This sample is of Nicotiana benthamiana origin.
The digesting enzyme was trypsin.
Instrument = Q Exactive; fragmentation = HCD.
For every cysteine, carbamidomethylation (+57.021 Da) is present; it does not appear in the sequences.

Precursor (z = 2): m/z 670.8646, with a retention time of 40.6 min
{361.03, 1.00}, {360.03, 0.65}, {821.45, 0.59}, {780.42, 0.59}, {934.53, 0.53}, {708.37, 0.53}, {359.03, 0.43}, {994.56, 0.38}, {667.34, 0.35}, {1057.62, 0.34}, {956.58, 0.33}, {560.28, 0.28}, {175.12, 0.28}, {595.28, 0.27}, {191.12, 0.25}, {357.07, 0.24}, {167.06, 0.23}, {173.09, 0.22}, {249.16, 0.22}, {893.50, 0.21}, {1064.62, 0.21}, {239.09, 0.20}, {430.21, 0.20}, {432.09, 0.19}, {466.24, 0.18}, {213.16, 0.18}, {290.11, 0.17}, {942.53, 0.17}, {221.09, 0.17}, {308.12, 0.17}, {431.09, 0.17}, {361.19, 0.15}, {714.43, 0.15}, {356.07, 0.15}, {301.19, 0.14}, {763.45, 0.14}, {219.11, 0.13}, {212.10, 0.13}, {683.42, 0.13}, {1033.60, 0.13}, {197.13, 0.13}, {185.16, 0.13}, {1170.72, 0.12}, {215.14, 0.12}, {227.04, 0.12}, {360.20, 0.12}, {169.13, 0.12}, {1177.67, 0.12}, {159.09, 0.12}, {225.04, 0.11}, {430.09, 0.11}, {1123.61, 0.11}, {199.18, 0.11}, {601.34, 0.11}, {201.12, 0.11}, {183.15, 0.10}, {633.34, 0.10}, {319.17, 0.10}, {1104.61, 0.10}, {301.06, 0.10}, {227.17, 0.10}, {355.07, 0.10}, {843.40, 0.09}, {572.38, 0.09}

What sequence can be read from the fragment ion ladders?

Given a precursor m/z of 670.8646 and a charge of 2+, the neutral mass equals 1339.715 Da.

Stepping through the y ions from the C-terminus, beginning from water plus a proton (19.018):
y1 175.12: +156.10 = R
y3 319.17: +144.05 = maybe G + S; order not shown
y4 466.24: +147.07 = F
y5 595.28: +129.04 = E
y6 708.37: +113.09 = L/I
y7 821.45: +113.08 = L/I
y8 934.53: +113.08 = L/I
y9 1033.60: +99.07 = V
y11 1177.67: +144.07 = maybe G + S; order not shown
Last y ion to whole peptide (MH+): 163.05 = Y

Reading the b ions from the N-terminus, with a proton (1.007) as the start:
b2 221.09: +220.08 = maybe G + Y; order not shown
b3 308.12: +87.03 = S

From b 221.09, y 1177.67 and the neutral mass: 57.03 = G

Partial sequence: YGSVLLLEF<gap 144.05>R. L stands for leucine or isoleucine, which have the same mass.

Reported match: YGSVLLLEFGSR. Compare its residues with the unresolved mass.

The gap of 144.05 is GS, calculated 144.053.
The peptide's calculated mass is 1339.714 Da.

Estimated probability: 0.99
Interpreted peaks: y1 at 175.12; b2 at 221.09; b3-H2O at 290.11; b3 at 308.12; y3 at 319.17; y4 at 466.24; y5 at 595.28; y6 at 708.37; y7 at 821.45; y8 at 934.53; y9 at 1033.60; y11 at 1177.67